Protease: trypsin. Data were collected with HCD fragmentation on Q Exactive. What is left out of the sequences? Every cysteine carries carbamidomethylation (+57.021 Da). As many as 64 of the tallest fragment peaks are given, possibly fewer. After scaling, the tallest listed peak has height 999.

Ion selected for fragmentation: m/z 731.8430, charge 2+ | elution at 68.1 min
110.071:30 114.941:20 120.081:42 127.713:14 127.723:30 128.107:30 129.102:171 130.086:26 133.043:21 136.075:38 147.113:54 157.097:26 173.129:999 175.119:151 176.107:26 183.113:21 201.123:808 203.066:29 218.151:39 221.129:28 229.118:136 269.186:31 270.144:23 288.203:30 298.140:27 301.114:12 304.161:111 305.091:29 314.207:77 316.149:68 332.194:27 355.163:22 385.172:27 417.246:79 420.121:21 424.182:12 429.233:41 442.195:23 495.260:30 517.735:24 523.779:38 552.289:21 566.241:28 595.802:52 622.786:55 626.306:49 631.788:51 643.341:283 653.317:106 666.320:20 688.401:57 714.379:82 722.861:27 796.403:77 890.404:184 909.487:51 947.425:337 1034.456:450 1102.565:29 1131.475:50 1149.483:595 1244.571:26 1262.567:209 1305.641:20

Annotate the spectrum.
133.043 immonium C(cam), 173.129 a2, 175.119 y1, 183.113 b2-H2O, 201.123 b2, 203.066 int. DS, 229.118 int. ID, 298.140 int. IDS-H2O, 304.161 y2, 305.091 int. SGC, 314.207 b3, 316.149 int. IDS, 417.246 y3, 420.121 int. DSGC, 429.233 b4, 517.735 y9²⁺, 566.241 y10-H2O²⁺, 622.786 y11-H2O²⁺, 631.788 y11²⁺, 643.341 y5, 890.404 y7, 947.425 y8, 1034.456 y9, 1131.475 y10-H2O, 1149.483 y10, 1262.567 y11

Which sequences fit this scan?
SIIDSGCSPEIER
Assignment confidence: 0.99
Alternative assignments: nothing close

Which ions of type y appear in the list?
y1, y2, y3, y5, y7, y8, y9, y10 and y11.

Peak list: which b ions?
b2, b3 and b4.

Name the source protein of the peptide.
FZ domain-containing protein (NEMVEDRAFT_v1g243916, A7SA89), residues 479 to 491.

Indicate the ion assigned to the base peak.
The ion a2 accounts for m/z 173.129: the first 2 residues (SI), charge 1+, minus CO.